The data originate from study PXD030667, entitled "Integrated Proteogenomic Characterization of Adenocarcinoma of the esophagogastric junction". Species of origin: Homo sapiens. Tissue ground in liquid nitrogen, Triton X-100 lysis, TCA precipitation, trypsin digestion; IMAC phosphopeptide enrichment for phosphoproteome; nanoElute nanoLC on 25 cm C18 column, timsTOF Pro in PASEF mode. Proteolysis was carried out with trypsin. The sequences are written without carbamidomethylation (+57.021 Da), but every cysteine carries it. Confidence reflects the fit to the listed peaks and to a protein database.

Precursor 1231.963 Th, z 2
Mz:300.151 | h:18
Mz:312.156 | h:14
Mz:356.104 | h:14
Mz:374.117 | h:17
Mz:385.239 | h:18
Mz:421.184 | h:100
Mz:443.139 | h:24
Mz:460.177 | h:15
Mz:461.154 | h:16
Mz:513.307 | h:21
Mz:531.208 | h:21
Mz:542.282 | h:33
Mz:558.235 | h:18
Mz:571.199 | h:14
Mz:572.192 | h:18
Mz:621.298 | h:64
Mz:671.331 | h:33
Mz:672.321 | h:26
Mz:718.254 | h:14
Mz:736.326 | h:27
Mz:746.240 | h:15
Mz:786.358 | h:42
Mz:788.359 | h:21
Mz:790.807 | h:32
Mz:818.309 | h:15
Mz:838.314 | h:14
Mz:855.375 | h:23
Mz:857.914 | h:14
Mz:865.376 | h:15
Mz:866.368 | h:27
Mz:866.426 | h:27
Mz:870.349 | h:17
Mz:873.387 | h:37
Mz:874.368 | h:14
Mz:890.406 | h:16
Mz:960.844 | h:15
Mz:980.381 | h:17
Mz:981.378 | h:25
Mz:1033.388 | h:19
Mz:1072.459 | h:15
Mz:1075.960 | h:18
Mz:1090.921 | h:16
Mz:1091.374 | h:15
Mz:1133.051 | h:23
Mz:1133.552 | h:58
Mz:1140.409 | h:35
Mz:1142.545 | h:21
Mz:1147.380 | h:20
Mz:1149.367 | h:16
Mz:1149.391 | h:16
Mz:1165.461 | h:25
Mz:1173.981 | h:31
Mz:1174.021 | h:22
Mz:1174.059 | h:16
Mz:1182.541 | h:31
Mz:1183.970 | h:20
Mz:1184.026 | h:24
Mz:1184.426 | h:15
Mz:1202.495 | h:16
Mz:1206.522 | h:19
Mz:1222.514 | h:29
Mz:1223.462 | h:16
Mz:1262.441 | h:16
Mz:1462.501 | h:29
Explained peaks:
y3+	421.184
y5+	621.298
b7+	786.358
b8+	873.387
b5+	542.282
b6+	671.331
y12+	1462.501
y6+	736.326
b8-H2O+	855.375
y9+	1147.380
y8+	980.381
internal EED	374.117
internal EEDS	461.154
p-NH3++	1223.462
y19-H3PO4++	1090.921
y10+	1262.441
b10+	1072.459
y7+	865.376
Proposed sequence: LAVEEEDSQAEDS[+79.9663]DEDSLCNK
Probability correct: 0.98
Theoretical neutral mass: 2461.9316 Da
Share of listed intensity explained: 36%
From protein: E3 ubiquitin-protein ligase UBR4 (UBR4, Q5T4S7)
Protein's organism: Homo sapiens
Specificity: one end was not made by the enzyme